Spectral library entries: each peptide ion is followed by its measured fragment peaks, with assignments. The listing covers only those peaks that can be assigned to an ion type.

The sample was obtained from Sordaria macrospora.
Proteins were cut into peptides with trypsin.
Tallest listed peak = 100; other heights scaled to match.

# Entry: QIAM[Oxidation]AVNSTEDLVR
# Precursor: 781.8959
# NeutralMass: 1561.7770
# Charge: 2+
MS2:
175.12|14 (y1)
214.15|42 (a2)
219.08|14 (internal AM[Oxidation])
224.14|9 (b2-H2O)
225.12|5 (b2-NH3)
242.15|13 (b2)
274.19|4 (y2)
290.12|11 (internal AM[Oxidation]A)
295.18|9 (b3-H2O)
296.16|15 (b3-NH3)
313.19|12 (b3)
387.27|17 (y3)
442.21|5 (b4-H2O)
443.19|41 (b4-NH3)
502.30|9 (y4)
513.25|4 (b5-H2O)
514.23|17 (b5-NH3)
631.34|6 (y5)
732.39|13 (y6)
772.89|47 (p-H2O^2)
819.42|29 (y7)
916.44|15 (y8-NH3)
933.46|100 (y8)
1032.53|57 (y9)
1086.54|6 (y10-NH3)
1103.57|62 (y10)
1186.60|20 (y11-CH4SO)
1250.61|15 (y11)
1257.64|52 (y12-CH4SO)
1321.64|37 (y12)
//
ID confidence: confident, 99%

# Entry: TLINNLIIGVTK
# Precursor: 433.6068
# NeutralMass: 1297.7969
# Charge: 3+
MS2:
129.10|15 (y1-H2O)
130.09|5 (y1-NH3)
147.11|12 (y1)
171.11|4 (internal IG)
187.14|43 (a2)
199.18|8 (internal LI-CO)
215.14|25 (b2)
227.18|5 (internal LI)
228.13|9 (internal IN)
229.09|9 (internal NN)
230.15|12 (y2-H2O)
248.16|49 (y2)
270.18|5 (internal IGV)
284.20|9 (internal IIG)
328.22|7 (b3)
342.18|16 (internal INN)
347.23|9 (y3)
371.23|6 (internal IGVT)
404.25|55 (y4)
442.27|9 (b4)
455.26|6 (internal LINN)
499.33|5 (y5-H2O)
517.33|100 (y5)
538.30|14 (b5-H2O)
539.28|19 (b5-NH3)
556.31|39 (b5)
630.42|49 (y6)
651.38|6 (b6-H2O)
652.37|11 (b6-NH3)
669.39|17 (b6)
//
ID confidence: confident, 99%

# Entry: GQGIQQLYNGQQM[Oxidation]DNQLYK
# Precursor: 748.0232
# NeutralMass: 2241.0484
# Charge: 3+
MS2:
169.06|29 (b2-NH3)
171.11|20 (internal GI)
186.09|69 (b2)
242.15|11 (internal IQ)
243.11|54 (b3)
257.12|25 (internal QQ)
299.17|17 (internal QGI)
310.18|100 (y2)
335.13|10 (internal YNG)
356.19|31 (b4)
423.26|34 (y3)
467.23|22 (b5-NH3)
595.29|14 (b6-NH3)
612.31|11 (b6)
665.36|13 (y5)
707.38|10 (b7-H2O)
708.37|13 (b7-NH3)
725.39|16 (b7)
780.38|56 (y6)
863.42|27 (y7-CH4SO)
927.42|74 (y7)
991.47|29 (y16-H2O^2)
1038.47|27 (y8-NH3)
1055.47|50 (y8)
1240.55|10 (y10)
//
ID confidence: confident, 99%

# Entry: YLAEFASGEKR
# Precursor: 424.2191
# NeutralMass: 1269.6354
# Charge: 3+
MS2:
102.06|5 (imm(E))
120.08|23 (imm(F))
136.08|100 (imm(Y))
157.13|5 (internal LA-CO)
173.09|18 (internal AE-CO)
175.12|10 (y1)
185.13|7 (internal LA)
191.12|5 (internal FA-CO)
201.09|22 (internal AE)
219.11|5 (internal FA)
249.12|4 (internal EF-CO)
249.16|50 (a2)
277.12|2 (internal EF)
277.15|8 (b2)
288.66|4 (y5^2)
303.21|14 (y2)
314.17|4 (internal LAE)
324.18|5 (y6^2)
348.16|8 (internal AEF)
388.71|2 (y7-H2O^2)
462.23|5 (y8^2)
489.28|12 (y4)
554.29|3 (y10^2)
558.30|2 (y5-H2O)
559.29|2 (y5-NH3)
576.31|40 (y5)
630.32|2 (y6-NH3)
647.35|39 (y6)
794.42|68 (y7)
905.45|15 (y8-H2O)
923.46|7 (y8)
994.49|23 (y9)
//
ID confidence: confident, 99%